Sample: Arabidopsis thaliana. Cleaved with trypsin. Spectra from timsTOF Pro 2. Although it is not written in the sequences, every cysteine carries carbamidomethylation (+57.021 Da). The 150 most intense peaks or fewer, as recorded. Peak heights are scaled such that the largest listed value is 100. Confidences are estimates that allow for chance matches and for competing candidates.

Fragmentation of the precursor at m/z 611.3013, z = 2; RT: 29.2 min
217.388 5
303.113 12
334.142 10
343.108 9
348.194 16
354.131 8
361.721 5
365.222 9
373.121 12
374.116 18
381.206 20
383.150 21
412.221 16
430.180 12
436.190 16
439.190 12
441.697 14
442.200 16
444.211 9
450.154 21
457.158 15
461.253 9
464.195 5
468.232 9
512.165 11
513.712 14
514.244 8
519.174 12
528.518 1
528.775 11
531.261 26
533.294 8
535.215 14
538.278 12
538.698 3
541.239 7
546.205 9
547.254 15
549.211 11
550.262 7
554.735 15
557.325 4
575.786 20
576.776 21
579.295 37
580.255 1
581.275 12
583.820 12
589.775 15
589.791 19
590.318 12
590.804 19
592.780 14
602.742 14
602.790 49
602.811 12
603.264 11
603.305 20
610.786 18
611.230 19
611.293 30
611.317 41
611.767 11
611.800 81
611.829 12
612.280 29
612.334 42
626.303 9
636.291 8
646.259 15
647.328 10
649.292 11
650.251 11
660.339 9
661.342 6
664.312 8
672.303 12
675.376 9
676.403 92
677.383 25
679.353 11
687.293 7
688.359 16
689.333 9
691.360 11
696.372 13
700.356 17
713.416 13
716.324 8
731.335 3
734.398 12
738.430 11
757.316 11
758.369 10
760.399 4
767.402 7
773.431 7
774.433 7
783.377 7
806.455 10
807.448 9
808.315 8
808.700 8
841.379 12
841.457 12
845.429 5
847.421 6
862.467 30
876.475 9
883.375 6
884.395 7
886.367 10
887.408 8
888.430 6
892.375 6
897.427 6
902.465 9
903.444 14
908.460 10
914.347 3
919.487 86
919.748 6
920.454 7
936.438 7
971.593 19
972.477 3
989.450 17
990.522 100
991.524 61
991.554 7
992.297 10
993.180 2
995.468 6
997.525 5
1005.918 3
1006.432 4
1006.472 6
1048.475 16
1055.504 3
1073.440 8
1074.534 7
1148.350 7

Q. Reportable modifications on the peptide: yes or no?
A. No, nothing to report.

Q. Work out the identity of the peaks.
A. 381.206 (y3), 676.403 (y6), 862.467 (y8), 919.487 (y9), 990.522 (y10), 575.786 (y11(2+)), 303.113 (b3), 546.205 (b6), 841.379 (b9), 845.429 (y8-NH3), 902.465 (y9-NH3), 602.790 (prec-NH3(2+)), 991.524 (y10+i)

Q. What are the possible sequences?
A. ACAGGEPVVSFK - confident, 99%

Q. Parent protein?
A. Pentatricopeptide repeat-containing protein MRL1, chloroplastic (MRL1, Q0WLC6), residues 836 to 847 (shared; other genes: 4).

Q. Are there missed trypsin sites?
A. No, none.

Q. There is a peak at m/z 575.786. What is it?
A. m/z 575.786: y11(2+), the last 11 residues (CAGGEPVVSFK), charge 2+.